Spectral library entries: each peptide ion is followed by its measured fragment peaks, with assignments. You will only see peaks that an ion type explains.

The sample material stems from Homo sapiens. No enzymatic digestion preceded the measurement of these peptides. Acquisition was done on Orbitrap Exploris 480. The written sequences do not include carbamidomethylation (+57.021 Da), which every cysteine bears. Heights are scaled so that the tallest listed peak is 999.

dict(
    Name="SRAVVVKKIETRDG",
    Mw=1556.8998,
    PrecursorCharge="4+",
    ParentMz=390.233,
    peaks=[
    (244.140,94,"b2"),
    (257.198,85,"int(KK)"),
    (315.177,425,"b3"),
    (349.205,102,"y9^3"),
    (382.228,153,"y10^3"),
    (385.728,139,"prec-H2O^4"),
    (385.980,181,"prec-NH3^4"),
    (386.252,211,"a4"),
    (409.722,219,"y7^2"),
    (414.247,999,"b4"),
    (448.214,270,"y4"),
    (465.259,81,"y8-NH3^2"),
    (473.770,675,"y8^2"),
    (513.315,401,"b5"),
    (523.304,794,"y9^2"),
    (572.838,332,"y10^2"),
    (577.258,200,"y5"),
    (690.342,404,"y6"),
    (818.438,492,"y7")
]
)
Reliability: firm